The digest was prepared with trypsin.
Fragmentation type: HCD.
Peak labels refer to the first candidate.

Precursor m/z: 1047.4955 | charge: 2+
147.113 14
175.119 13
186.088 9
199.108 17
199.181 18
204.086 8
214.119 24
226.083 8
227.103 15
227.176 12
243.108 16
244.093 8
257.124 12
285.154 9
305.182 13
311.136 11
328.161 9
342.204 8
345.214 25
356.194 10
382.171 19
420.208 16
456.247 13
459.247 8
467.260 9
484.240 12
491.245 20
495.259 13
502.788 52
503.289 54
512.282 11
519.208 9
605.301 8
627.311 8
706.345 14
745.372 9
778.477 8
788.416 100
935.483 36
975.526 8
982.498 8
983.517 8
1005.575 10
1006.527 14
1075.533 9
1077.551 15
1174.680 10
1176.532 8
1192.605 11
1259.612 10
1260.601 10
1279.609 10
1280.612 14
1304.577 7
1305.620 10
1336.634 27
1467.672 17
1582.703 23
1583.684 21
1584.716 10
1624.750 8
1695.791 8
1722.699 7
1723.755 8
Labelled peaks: 147.113 y(1)+ +K; 305.182 y(3)+ +AS; 420.208 y(4)+ +D; 491.245 y(5)+ +A; 788.416 y(8)+ +PSL; 935.483 y(9)+ +F; 1006.527 y(10)+ +A; 1077.551 y(11)+ +A; 1279.609 y(13)+ +SD; 1336.634 y(14)+ +G; 1467.672 y(15)+ +M; 1582.703 y(16)+ +D; 1695.791 y(17)+ +L; 214.119 b(3)+ +AAA; 285.154 b(4)+ +A; 512.282 b(6)+ +NL; 627.311 b(7)+ +D; 382.171 b(5)-NH3+; 495.259 b(6)-NH3+; 186.088 internal-AN; 257.124 internal-AAN; 328.161 internal-AAAN; 484.240 internal-PSLAD; 1280.612 y(13)+ isotope
Sequences that fit:
#1 AAAANLDMGSDAAFPSLADASK [firm]
Elemental formula: C88H140N24O33S
Theoretical neutral mass: 2092.9735 Da
Mass error: +1.4 ppm
Share of listed intensity explained: 47%
Bond coverage: 15 of 21
Order taken from the database: S10-D11, P15-L17, A20-S21